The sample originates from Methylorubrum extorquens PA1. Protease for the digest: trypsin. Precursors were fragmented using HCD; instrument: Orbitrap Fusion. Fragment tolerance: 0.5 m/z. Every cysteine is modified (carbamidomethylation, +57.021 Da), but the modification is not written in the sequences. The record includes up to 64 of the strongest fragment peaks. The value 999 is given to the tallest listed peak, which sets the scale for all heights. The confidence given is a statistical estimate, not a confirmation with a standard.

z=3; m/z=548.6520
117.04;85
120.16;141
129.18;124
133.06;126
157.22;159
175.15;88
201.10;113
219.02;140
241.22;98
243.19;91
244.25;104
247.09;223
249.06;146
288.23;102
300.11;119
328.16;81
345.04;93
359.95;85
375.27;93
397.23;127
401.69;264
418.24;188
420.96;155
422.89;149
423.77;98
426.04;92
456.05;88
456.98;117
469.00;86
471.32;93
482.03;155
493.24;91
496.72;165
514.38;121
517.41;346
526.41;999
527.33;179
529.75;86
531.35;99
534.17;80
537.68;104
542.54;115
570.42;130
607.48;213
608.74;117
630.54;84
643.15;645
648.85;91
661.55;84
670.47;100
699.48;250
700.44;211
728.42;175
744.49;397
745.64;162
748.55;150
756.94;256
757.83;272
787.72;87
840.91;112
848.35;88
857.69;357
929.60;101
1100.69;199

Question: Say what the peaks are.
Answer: y(1)+ +R at 175.15, y(2)+ +L at 288.23, y(4)+ +II at 514.38, y(6)+ +TE at 744.49, y(7)+ +I at 857.69, y(8)++ +K at 493.24, y(9)+ +D at 1100.69, y(10)++ +L at 607.48, y(11)++ +A at 643.15, y(12)++ +I at 699.48, y(13)++ +D at 756.94, b(2)+ +MD at 247.09, y(1)-H2O+ at 157.22, b(5)-H2O+ at 526.41, a(2)+ at 219.02, b(5)-H2O+ 13C at 527.33, y(6)+ 13C at 745.64

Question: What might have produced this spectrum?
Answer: MDIALDKITEIILR
How sure: high
Other candidates: none

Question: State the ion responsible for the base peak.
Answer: Identity of m/z 526.41: b(5)-H2O+ - the first 5 residues (MDIAL), charge 1+ after loss of water.